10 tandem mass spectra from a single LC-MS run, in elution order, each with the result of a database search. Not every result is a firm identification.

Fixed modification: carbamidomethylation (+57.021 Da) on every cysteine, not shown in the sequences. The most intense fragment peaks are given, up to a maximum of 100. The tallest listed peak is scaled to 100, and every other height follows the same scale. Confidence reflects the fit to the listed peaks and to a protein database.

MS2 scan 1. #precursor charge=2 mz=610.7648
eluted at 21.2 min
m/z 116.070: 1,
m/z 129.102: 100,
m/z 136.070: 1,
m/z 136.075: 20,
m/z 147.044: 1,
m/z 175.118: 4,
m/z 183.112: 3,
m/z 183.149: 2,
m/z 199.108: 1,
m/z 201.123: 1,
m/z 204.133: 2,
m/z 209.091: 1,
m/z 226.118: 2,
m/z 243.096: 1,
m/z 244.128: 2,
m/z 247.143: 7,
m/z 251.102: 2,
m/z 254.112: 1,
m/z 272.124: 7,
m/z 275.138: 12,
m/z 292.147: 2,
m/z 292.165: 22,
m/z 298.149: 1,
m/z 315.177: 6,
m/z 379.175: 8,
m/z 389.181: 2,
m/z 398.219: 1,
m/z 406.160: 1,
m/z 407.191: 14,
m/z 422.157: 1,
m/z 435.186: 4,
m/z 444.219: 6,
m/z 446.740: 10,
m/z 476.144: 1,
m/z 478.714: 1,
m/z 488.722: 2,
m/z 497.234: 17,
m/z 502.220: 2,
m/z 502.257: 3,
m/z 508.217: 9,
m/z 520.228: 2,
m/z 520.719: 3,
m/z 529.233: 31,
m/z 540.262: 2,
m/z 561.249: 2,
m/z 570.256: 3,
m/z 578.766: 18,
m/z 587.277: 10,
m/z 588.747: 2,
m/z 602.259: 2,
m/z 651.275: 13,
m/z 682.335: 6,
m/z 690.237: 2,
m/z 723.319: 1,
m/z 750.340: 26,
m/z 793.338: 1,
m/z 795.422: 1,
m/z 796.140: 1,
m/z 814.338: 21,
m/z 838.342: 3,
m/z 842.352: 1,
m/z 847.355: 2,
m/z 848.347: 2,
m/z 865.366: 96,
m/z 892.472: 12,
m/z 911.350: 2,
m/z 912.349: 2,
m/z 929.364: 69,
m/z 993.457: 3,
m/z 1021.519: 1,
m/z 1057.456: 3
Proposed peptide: YKDYE(me)EGM(ox)R
Chance of being right: 0.90
Runners-up: none
Peak assignments: immonium Y = 136.08 | y1 = 175.12 | b2-NH3 = 275.14 | b2 = 292.17 | y3-CH4SO = 315.18 | y3 = 379.18 | b3-H2O = 389.18 | b3 = 407.19 | int. DYE(me) = 422.16 | y4-CH4SO = 444.22 | y8-CH4SO²⁺ = 497.23 | y4 = 508.22 | y8-H2O²⁺ = 520.23 | y8-NH3²⁺ = 520.72 | y8²⁺ = 529.23 | b4 = 570.26 | precursor-CH4SO²⁺ = 578.77 | y5-CH4SO = 587.28 | y5 = 651.28 | y6-CH4SO = 750.34 | y6 = 814.34 | b6 = 842.35 | y7-CH4SO = 865.37 | y7-H2O = 911.35 | y7-H2O isotope = 912.35 | y7 = 929.36 | y8-CH4SO = 993.46 | y8 = 1057.46

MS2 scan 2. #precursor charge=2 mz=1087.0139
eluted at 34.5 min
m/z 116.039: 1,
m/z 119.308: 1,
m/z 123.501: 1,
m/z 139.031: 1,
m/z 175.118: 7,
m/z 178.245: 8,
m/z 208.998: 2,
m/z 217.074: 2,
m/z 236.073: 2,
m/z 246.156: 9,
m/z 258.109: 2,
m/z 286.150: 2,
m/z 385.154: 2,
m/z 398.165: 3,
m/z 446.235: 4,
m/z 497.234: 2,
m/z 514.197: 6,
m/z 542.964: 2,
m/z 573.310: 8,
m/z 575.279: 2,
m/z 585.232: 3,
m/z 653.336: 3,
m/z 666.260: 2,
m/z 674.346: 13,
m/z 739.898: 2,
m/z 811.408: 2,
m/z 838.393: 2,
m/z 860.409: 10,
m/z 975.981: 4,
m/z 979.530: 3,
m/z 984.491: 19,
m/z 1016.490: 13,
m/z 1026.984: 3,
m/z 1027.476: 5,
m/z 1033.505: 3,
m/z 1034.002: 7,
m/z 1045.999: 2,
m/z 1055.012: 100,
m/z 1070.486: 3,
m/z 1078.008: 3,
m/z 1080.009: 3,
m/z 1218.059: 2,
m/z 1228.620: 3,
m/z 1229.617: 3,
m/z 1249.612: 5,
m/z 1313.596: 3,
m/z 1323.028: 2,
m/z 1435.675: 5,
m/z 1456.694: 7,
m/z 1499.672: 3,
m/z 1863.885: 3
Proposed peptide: (+26)-DQQVRPSM(ox)ITDADVEAEAR
Chance of being right: 0.85
Runners-up: other (confidence 0.15)
Peak assignments: y1 = 175.12 | y2 = 246.16 | b3 = 398.17 | y4 = 446.24 | b4 = 497.23 | y5 = 575.28 | b5 = 653.34 | y6 = 674.35 | y8 = 860.41 | y18-CH4SO²⁺ = 984.49 | y18²⁺ = 1016.49 | precursor-CH4SO²⁺ = 1055.01 | precursor-H2O²⁺ = 1078.01 | b11-CH4SO = 1249.61 | b13-CH4SO = 1435.68 | y14-CH4SO = 1456.69 | b13 = 1499.67

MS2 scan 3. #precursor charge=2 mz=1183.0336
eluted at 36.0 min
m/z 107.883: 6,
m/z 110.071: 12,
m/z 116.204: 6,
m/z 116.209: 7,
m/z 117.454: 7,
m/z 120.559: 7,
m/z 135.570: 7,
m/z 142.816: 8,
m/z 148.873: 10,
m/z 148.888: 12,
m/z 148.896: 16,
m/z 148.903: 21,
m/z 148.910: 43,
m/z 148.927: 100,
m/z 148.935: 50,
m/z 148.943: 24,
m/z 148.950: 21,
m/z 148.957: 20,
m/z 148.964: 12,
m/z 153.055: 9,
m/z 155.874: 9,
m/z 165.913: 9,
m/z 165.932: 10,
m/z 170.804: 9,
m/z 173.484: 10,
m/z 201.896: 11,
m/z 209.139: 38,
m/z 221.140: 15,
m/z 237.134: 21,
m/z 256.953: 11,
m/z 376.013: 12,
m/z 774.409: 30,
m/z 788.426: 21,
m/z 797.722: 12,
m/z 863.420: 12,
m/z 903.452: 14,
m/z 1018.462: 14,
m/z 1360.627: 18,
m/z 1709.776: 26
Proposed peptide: no peptide assigned

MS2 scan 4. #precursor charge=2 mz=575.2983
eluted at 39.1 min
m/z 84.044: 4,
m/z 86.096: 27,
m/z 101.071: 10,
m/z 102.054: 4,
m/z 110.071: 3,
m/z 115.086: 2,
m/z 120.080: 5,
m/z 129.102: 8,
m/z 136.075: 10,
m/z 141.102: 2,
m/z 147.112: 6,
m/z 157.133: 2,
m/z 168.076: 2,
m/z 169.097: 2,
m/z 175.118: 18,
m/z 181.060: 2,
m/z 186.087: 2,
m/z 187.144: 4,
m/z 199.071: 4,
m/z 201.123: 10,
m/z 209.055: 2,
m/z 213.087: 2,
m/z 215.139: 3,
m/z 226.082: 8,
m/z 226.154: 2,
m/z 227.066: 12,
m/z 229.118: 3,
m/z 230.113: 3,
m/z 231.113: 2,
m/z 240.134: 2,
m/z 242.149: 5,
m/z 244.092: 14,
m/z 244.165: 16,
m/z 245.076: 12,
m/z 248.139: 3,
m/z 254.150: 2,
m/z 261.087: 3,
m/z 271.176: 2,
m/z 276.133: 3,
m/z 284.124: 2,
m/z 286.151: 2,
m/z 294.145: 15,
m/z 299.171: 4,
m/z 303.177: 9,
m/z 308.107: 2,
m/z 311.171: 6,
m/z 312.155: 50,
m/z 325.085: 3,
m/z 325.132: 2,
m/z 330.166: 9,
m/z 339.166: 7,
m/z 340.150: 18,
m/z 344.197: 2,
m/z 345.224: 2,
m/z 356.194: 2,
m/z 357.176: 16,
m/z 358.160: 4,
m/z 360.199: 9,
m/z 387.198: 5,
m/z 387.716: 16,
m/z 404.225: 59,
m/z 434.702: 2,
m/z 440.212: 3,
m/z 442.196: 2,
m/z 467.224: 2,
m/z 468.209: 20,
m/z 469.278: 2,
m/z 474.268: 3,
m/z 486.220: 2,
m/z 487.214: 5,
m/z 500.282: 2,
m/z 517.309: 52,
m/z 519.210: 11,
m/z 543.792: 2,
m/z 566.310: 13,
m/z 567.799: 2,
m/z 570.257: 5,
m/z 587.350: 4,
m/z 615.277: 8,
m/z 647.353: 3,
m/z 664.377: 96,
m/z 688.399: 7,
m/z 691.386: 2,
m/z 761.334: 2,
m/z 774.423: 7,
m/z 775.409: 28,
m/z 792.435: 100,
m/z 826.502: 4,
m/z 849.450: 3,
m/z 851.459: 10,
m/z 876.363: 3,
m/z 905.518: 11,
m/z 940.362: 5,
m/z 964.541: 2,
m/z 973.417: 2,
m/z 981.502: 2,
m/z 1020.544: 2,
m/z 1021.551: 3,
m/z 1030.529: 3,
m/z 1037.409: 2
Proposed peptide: EN(deam)IQFITQR
Chance of being right: 0.99
Runners-up: none
Peak assignments: immonium E-H2O = 84.04 | immonium L/I = 86.10 | immonium Q = 101.07 | a1 = 102.05 | immonium F = 120.08 | y1 = 175.12 | int. IT-CO = 187.14 | int. N(deam)I-CO = 201.12 | int. IT = 215.14 | b2-H2O = 227.07 | int. N(deam)I = 229.12 | int. TQ = 230.11 | int. IQ = 242.15 | b2 = 245.08 | int. QF-CO = 248.14 | int. QF = 276.13 | y2-NH3 = 286.15 | y2 = 303.18 | a3 = 330.17 | b3-H2O = 340.15 | int. N(deam)IQ = 357.18 | b3 = 358.16 | y3-NH3 = 387.20 | y6-H2O²⁺ = 387.72 | y3 = 404.23 | b4-H2O = 468.21 | b4 = 486.22 | y4-NH3 = 500.28 | y4 = 517.31 | b5-H2O = 615.28 | y5-NH3 = 647.35 | y5 = 664.38 | y6-H2O = 774.42 | y6-NH3 = 775.41 | y6 = 792.44 | y7 = 905.52 | y8 = 1020.54 | y8 isotope = 1021.55

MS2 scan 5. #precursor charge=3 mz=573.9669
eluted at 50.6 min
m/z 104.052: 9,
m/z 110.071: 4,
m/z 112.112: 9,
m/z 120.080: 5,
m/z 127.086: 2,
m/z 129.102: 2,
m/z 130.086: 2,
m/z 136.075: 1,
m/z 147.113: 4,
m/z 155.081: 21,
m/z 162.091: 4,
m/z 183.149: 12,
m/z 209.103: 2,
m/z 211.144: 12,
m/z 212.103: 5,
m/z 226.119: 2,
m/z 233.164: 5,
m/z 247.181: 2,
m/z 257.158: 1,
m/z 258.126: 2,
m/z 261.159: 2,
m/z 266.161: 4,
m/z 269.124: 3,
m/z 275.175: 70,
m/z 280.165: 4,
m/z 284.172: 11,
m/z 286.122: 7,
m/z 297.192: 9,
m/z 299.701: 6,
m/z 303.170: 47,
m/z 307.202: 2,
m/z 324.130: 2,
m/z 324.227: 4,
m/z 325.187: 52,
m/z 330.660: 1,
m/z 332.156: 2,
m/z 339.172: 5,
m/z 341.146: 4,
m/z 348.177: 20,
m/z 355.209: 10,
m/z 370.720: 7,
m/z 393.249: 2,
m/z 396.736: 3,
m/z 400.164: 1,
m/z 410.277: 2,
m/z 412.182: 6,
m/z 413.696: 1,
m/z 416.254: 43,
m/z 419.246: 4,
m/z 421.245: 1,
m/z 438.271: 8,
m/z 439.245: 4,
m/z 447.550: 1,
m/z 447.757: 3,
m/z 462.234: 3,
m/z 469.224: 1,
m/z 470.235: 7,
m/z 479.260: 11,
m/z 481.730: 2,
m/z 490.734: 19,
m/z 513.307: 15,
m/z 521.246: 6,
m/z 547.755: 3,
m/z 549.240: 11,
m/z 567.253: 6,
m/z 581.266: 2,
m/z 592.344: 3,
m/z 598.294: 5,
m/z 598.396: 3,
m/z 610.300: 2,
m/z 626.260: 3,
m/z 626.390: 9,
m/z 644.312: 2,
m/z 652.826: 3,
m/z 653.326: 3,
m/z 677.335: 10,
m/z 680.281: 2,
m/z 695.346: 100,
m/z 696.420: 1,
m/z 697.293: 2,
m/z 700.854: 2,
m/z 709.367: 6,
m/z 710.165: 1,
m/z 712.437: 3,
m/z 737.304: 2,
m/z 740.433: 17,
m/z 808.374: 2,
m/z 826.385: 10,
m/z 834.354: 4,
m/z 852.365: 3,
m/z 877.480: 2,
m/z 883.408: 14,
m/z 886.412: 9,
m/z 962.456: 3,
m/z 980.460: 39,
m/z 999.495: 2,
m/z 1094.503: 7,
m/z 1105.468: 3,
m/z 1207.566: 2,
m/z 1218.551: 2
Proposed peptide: (+26)-YILPINPGMPQDAHK
Chance of being right: 0.90
Runners-up: none
Peak assignments: immonium M = 104.05 | immonium H = 110.07 | int. PG-CO = 127.09 | y1-H2O = 129.10 | y1-NH3 = 130.09 | immonium Y = 136.08 | y1 = 147.11 | int. PG = 155.08 | a1 = 162.09 | int. LP-CO = 183.15 | int. AH = 209.10 | int. LP = 211.14 | int. NP = 212.10 | int. PQ = 226.12 | y2-H2O = 266.16 | int. NPG = 269.12 | a2 = 275.18 | y2 = 284.17 | int. PGM = 286.12 | b2 = 303.17 | int. DAH = 324.13 | int. ILP = 324.23 | int. PIN = 325.19 | y6-H2O²⁺ = 339.17 | int. PQD = 341.15 | y6²⁺ = 348.18 | y3 = 355.21 | int. NPGM = 400.16 | int. PQDA = 412.18 | y7²⁺ = 413.70 | b3 = 416.25 | int. LPIN = 438.27 | y4 = 470.24 | int. PINPG = 479.26 | y9-H2O²⁺ = 481.73 | y9²⁺ = 490.73 | b4 = 513.31 | y10²⁺ = 547.76 | int. PQDAH = 549.24 | y5-NH3 = 581.27 | y5 = 598.29 | a5 = 598.40 | int. PINPGM = 610.30 | int. PGMPQD = 626.26 | b5 = 626.39 | y12-NH3²⁺ = 644.31 | y12²⁺ = 652.83 | y12²⁺ isotope = 653.33 | y6-H2O = 677.34 | y6 = 695.35 | y13-NH3²⁺ = 700.85 | y13²⁺ = 709.37 | a6 = 712.44 | b6 = 740.43 | y7-H2O = 808.37 | y7 = 826.39 | b8-NH3 = 877.48 | y8 = 883.41 | y9-H2O = 962.46 | y9 = 980.46 | y10 = 1094.50

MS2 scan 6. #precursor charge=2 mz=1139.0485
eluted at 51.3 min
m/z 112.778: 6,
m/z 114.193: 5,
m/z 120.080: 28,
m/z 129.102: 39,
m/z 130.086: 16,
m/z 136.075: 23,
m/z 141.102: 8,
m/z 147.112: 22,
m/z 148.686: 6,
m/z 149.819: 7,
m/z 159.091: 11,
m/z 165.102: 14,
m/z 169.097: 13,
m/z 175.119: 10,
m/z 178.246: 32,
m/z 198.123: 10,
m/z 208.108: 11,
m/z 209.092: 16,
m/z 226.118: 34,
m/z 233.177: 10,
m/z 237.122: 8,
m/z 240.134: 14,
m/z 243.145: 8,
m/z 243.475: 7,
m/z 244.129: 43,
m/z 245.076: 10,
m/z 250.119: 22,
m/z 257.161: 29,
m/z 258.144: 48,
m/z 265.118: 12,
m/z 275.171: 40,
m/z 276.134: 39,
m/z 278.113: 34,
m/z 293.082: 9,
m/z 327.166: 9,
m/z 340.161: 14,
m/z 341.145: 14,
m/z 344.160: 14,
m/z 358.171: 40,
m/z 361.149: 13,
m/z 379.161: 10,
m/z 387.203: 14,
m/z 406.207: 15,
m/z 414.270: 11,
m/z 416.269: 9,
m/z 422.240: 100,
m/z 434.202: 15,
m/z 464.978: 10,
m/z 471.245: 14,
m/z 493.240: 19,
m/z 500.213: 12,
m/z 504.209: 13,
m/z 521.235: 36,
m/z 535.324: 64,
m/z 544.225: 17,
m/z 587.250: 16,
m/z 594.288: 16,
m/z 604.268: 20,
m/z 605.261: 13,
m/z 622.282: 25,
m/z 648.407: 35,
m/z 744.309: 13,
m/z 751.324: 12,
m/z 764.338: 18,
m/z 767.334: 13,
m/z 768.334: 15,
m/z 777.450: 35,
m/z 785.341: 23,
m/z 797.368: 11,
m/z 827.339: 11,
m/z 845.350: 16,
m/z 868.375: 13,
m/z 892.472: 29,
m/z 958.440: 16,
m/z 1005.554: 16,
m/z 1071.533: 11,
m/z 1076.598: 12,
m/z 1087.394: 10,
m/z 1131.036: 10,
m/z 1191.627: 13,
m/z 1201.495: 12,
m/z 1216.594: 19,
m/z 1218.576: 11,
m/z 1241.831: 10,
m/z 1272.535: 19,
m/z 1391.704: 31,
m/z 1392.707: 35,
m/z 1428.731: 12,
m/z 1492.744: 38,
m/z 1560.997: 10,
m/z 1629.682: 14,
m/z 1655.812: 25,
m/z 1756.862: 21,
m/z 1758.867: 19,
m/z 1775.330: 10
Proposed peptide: none found

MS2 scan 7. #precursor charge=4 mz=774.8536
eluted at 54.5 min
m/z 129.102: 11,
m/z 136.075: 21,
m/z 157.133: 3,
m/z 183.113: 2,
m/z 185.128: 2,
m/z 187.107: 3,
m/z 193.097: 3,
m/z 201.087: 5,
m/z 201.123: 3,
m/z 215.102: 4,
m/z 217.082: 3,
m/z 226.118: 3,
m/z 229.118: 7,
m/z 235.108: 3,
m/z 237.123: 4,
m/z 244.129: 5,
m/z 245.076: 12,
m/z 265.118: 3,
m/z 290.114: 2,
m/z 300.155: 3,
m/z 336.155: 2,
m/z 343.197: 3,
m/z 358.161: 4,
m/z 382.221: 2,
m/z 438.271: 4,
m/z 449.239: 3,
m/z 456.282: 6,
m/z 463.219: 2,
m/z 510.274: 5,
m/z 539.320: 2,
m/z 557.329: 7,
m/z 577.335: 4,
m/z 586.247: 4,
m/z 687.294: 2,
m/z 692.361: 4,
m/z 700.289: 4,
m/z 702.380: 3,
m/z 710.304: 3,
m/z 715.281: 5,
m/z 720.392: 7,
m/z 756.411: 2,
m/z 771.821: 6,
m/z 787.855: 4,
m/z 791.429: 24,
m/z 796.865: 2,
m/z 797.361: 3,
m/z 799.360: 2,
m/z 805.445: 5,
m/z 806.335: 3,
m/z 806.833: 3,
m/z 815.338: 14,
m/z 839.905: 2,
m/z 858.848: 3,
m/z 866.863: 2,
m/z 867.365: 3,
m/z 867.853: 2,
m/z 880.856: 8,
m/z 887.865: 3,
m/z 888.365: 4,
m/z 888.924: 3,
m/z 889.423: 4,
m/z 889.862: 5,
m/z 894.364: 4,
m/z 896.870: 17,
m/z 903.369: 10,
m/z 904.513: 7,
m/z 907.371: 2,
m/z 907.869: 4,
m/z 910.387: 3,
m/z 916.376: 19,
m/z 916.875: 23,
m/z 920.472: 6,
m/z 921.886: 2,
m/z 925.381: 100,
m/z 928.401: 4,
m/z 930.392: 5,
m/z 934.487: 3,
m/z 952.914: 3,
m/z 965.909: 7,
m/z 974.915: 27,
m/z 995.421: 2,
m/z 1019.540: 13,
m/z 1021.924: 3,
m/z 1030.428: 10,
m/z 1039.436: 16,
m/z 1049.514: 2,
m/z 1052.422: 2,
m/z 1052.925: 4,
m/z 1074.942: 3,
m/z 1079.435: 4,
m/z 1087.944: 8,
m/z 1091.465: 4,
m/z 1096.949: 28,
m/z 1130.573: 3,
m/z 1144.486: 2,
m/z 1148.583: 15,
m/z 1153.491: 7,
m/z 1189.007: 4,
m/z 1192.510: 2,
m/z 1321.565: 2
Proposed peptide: unidentified

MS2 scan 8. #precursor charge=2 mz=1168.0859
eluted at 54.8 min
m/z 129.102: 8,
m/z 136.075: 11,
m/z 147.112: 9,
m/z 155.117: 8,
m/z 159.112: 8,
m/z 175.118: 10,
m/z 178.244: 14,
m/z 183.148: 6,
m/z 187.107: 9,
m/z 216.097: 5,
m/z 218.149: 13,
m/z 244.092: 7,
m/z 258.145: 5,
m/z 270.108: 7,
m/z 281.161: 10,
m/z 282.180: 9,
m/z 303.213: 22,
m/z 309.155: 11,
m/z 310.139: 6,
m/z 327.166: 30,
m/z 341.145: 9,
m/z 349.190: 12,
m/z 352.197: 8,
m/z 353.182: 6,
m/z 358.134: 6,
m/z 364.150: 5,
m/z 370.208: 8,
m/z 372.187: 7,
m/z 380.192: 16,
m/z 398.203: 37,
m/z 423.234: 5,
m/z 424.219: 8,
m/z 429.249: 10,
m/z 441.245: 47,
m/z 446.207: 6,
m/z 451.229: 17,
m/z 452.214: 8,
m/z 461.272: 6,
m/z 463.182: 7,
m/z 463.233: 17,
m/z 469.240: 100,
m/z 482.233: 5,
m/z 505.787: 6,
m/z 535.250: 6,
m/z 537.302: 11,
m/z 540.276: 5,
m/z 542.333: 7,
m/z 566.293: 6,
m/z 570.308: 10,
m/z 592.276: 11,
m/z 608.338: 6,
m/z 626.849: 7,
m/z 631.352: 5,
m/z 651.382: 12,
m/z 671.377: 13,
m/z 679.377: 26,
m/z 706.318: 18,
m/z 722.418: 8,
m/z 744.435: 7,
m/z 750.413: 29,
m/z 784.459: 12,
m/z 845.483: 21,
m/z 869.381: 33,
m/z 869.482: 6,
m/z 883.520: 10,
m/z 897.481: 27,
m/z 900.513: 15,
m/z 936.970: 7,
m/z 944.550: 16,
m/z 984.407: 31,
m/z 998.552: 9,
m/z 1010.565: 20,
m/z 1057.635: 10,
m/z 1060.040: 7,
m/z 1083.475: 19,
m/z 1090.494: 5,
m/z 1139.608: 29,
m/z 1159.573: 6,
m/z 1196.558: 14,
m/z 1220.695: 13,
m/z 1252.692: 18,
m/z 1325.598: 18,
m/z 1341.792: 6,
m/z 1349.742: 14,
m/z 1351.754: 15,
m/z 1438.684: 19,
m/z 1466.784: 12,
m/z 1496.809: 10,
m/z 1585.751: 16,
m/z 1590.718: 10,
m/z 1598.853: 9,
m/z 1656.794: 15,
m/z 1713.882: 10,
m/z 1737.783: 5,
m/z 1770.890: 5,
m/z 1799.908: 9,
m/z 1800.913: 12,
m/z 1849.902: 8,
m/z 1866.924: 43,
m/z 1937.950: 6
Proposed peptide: (+26)-KGDAAPIAFIELVDYNENMAK
Chance of being right: 0.90
Runners-up: none
Peak assignments: y1-H2O = 129.10 | immonium Y = 136.08 | y1 = 147.11 | b1 = 155.12 | int. NE-CO = 216.10 | y2 = 218.15 | int. NE = 244.09 | int. API = 282.18 | b3-H2O = 309.16 | b3-NH3 = 310.14 | b3 = 327.17 | y3 = 349.19 | int. NEN = 358.13 | a4 = 370.21 | b4-H2O = 380.19 | b4 = 398.20 | int. PIAF = 429.25 | a5 = 441.25 | y4-NH3 = 446.21 | b5-H2O = 451.23 | b5-NH3 = 452.21 | y4 = 463.23 | b5 = 469.24 | b10²⁺ = 505.79 | int. PIAFI = 542.33 | b6 = 566.29 | b11²⁺ = 570.31 | y5 = 592.28 | b12²⁺ = 626.85 | a7 = 651.38 | int. PIAFIE = 671.38 | b7 = 679.38 | y6 = 706.32 | a8 = 722.42 | b8 = 750.41 | y7 = 869.38 | a9 = 869.48 | b9 = 897.48 | b17²⁺ = 936.97 | y8 = 984.41 | b10 = 1010.57 | y9 = 1083.48 | b11 = 1139.61 | precursor-NH3²⁺ = 1159.57 | y10 = 1196.56 | b12 = 1252.69 | y11 = 1325.60 | b13 = 1351.75 | y12 = 1438.68 | b14 = 1466.78 | y13 = 1585.75 | y14 = 1656.79 | y16-NH3 = 1849.90 | y16 = 1866.92 | y17 = 1937.95

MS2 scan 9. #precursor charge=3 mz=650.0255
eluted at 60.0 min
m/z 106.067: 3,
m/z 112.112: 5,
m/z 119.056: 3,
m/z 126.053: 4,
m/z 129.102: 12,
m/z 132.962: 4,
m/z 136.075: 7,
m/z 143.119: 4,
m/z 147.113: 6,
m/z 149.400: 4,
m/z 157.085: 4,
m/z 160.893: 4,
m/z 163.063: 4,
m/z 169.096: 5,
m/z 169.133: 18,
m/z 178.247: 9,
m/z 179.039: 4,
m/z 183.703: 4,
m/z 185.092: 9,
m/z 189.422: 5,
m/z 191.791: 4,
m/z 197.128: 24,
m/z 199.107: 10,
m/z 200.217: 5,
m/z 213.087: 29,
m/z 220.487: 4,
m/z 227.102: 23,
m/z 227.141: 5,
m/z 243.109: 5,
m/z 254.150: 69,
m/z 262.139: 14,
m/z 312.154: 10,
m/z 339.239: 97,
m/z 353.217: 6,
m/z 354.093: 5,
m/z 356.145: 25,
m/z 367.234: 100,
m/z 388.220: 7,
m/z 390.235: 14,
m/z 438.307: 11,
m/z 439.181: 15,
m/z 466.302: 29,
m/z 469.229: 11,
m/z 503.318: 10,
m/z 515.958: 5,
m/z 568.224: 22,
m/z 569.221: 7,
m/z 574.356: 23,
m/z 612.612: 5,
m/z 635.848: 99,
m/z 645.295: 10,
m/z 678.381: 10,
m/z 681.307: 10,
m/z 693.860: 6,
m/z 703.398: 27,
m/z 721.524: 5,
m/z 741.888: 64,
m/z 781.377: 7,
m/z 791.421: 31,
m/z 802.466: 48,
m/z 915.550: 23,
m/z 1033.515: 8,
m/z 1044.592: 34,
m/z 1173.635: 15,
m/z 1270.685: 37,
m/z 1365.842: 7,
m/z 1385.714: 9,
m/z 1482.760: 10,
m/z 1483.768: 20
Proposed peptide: (+26)-LGGIVPDPEEIVEALKDK
Chance of being right: 0.85
Runners-up: other (confidence 0.15)
Peak assignments: a1 = 112.11 | y1-H2O = 129.10 | y1 = 147.11 | a2 = 169.13 | int. PD-CO = 185.09 | b2 = 197.13 | int. PE-CO = 199.11 | int. PD = 213.09 | int. PE = 227.10 | b3 = 254.15 | y2 = 262.14 | int. VPD = 312.15 | a4 = 339.24 | int. PEE = 356.15 | b4 = 367.23 | y3 = 390.24 | a5 = 438.31 | int. PDPE = 439.18 | b5 = 466.30 | int. PEEI = 469.23 | y4 = 503.32 | int. PDPEE = 568.22 | y5 = 574.36 | y11²⁺ = 635.85 | b7 = 678.38 | int. PDPEEI = 681.31 | y6 = 703.40 | y13²⁺ = 741.89 | y14²⁺ = 791.42 | y7 = 802.47 | y8 = 915.55 | b10 = 1033.52 | y9 = 1044.59 | y10 = 1173.64 | y11 = 1270.69 | y12 = 1385.71 | y13 = 1482.76

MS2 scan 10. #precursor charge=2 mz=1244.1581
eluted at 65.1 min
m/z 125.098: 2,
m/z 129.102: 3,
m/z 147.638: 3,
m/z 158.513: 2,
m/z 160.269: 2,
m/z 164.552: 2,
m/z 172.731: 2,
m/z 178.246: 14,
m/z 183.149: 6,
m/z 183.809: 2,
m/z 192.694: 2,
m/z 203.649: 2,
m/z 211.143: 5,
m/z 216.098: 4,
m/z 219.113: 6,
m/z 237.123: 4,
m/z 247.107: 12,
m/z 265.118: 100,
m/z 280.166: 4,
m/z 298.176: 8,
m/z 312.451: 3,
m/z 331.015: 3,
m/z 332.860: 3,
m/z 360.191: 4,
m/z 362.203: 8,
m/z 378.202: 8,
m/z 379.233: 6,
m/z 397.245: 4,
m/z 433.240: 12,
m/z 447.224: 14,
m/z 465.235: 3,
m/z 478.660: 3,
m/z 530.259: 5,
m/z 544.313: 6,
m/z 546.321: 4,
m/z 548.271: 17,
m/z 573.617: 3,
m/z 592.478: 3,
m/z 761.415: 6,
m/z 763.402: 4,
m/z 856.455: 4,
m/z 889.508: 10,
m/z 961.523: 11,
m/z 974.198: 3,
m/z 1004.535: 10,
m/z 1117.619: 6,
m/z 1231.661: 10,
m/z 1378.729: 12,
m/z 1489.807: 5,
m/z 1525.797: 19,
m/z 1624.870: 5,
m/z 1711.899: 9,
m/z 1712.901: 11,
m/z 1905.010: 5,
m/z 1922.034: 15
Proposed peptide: ELISTPISVFFNIDKTNIASQK plus a sodium ion in place of a proton (+21.982 Da), site not determined
Chance of being right: 0.90
Runners-up: none
Peak assignments: y1-H2O = 129.10 | int. PI-CO = 183.15 | int. PI = 211.14 | int. TN = 216.10 | a2 = 237.12 | b2-H2O = 247.11 | b2 = 265.12 | int. PIS-H2O = 280.17 | int. PIS = 298.18 | b3-H2O = 360.19 | y3 = 362.20 | b3 = 378.20 | int. PISV = 397.25 | y4 = 433.24 | b4-H2O = 447.22 | b4 = 465.24 | int. PISVF = 544.31 | y5 = 546.32 | b5-H2O = 548.27 | y7 = 761.42 | y13²⁺ = 763.40 | y15²⁺ = 856.46 | y8 = 889.51 | y17²⁺ = 961.52 | y9 = 1004.54 | y10 = 1117.62 | y11 = 1231.66 | y12 = 1378.73 | y13 = 1525.80 | y14 = 1624.87 | y15 = 1711.90 | y15 isotope = 1712.90 | y17-NH3 = 1905.01 | y17 = 1922.03

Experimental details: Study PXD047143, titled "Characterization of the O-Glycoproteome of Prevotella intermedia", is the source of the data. Taxonomy: Prevotella intermedia ATCC 25611 = DSM 20706. Sample conditions: strain: ATCC 25611. Digestion enzyme: trypsin. Measured on Orbitrap Fusion Lumos.